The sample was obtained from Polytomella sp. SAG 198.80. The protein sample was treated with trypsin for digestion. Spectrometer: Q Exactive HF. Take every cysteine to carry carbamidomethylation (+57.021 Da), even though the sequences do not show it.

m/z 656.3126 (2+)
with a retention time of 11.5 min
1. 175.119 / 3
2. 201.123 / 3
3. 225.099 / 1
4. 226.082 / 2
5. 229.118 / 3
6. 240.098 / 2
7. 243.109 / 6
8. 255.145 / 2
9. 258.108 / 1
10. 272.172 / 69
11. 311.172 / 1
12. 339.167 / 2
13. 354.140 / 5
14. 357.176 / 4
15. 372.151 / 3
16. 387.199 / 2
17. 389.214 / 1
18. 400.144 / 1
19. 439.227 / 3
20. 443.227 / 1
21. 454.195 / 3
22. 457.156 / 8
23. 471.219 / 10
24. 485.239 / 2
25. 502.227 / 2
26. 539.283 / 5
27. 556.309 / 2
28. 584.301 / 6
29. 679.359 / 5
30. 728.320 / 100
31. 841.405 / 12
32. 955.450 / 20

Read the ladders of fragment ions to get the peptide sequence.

Precursor m/z = 656.3126, charge = 2+, neutral mass = 1310.611 Da.

y ladder, starting at 19.018 for water plus a proton, read from the C-terminus:
y1 175.119: +156.101 = R
y2 272.172: +97.053 = P
y3 387.199: +115.027 = D
y4 502.227: +115.028 = D
y6 728.320: +226.093 = a gap (could be E + P, in either order)
y7 841.405: +113.085 = L/I
y8 955.450: +114.045 = N
MH+ exceeds the last y ion by 356.17, corresponding to a gap of unknown composition

Series: b; read from: N-terminus; start: a proton (1.007):
b2 229.118: +228.111 = a gap (could be D + L/I, or E + V, or M + P, in either order)
b3 357.176: +128.058 = Q
b4 471.219: +114.043 = N
b5 584.301: +113.082 = L/I

Result: (228.111 Da)QNL(226.093 Da)DDPR, incomplete where a mass is shown. L = Leu or Ile.

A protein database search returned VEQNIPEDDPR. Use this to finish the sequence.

VE accounts for the 228.111 gap (calc. 228.111).
PE accounts for the 226.093 gap (calc. 226.095).
Its calculated mass is 1310.610 Da, and the precursor gives 1310.611.

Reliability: very high, 99%
Marked peaks: 175.119 (y_1); 201.123 (a_2); 229.118 (b_2); 240.098 (int. EQ-H2O); 243.109 (int. QN); 255.145 (y_2-NH3); 258.108 (int. EQ); 272.172 (y_2); 339.167 (b_3-H2O); 354.140 (int. EQN-H2O); 357.176 (b_3); 372.151 (int. EQN); 387.199 (y_3); 443.227 (a_4); 454.195 (b_4-NH3); 457.156 (int. PEDD); 471.219 (b_4); 485.239 (int. EQNI); 502.227 (y_4); 556.309 (a_5); 584.301 (b_5); 728.320 (y_6); 841.405 (y_7); 955.450 (y_8)